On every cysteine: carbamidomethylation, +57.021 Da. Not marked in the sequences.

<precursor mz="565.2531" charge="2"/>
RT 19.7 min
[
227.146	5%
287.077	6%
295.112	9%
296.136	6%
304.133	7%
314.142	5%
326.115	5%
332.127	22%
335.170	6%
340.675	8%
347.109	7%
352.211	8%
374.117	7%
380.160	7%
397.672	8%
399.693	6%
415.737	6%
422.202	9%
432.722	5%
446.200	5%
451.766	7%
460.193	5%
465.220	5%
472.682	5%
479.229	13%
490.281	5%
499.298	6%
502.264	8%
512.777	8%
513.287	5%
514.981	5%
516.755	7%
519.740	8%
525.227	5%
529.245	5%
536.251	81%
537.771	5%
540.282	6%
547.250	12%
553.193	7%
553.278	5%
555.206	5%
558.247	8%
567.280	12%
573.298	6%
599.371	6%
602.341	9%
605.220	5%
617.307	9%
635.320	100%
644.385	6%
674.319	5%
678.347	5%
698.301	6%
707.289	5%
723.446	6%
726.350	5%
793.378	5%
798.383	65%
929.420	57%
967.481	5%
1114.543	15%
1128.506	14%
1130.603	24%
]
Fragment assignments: 295.112 [int. MY], 304.133 [a3], 332.127 [b3], 335.170 [y3], 399.693 [y8^2], 422.202 [y4], 465.220 [y9^2], 479.229 [y5], 536.251 [y6], 617.307 [y7-H2O], 635.320 [y7], 798.383 [y8], 929.420 [y9]
Candidate: AEMYVGGSGMK
Confidence: 99%
Molecular formula: C47H76N12O16S2
Calculated mass: 1128.4944 Da
Mass error: -2.4 ppm
Backbone bonds with an ion: 7 of 10
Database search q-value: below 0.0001
Source protein: Histidine--tRNA ligase (hisS, Q579Q8)
Position in protein: 409-419
Organism: Brucella abortus
Order taken from the database: A1-E2, G9-K11

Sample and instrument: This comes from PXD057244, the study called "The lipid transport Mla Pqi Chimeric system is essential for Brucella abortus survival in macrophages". Origin (species): Brucella abortus. The study characterises Mpc, a lipid transport complex with homology to the Mla and Pqi systems, in Brucella abortus, looking at its roles in envelope stress tolerance, macrophage survival and outer membrane vesicle lipid composition. This proteomics dataset is a Strep-tag pull-down of MpcA from a strain carrying chromosomal MpcA-StrepTag, used to identify its interaction partners. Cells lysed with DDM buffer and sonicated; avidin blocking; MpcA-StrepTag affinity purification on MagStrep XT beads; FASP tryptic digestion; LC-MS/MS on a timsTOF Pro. Recorded for this sample: material: cell lysate; extract: Strep-tag affinity pull-down of MpcA (MagStrep XT beads). The proteins underwent trypsin digestion. Source instrument: timsTOF Pro.